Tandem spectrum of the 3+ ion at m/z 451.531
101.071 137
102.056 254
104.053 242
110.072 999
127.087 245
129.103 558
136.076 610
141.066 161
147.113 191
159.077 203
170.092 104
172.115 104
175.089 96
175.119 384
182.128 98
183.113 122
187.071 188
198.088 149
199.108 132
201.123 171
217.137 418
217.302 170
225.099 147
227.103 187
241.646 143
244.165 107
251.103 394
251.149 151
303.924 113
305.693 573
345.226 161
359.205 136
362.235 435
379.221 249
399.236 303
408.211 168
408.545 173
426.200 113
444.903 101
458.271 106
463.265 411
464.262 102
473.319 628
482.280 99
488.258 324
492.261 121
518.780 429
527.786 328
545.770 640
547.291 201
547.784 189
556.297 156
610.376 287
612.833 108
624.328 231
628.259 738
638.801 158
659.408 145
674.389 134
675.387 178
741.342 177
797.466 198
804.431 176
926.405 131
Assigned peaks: 175.119 = y1, 926.405 = y7, 175.089 = a2, 102.056 = imm. E, 104.053 = imm. M, 110.072 = imm. H
Suggested sequence: AMSHFSEEC[+57.0215]VR
Confidence: uncertain, 60%
Next best: anything else - uncertain, 40%

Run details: The sample analysed here came from Mus musculus. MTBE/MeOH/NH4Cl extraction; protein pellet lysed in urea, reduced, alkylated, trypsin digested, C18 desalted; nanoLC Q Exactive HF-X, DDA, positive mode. The sample: genotype: wild type; health: healthy. Proteolytic enzyme: trypsin. Run on Q Exactive HF-X, fragmented with HCD.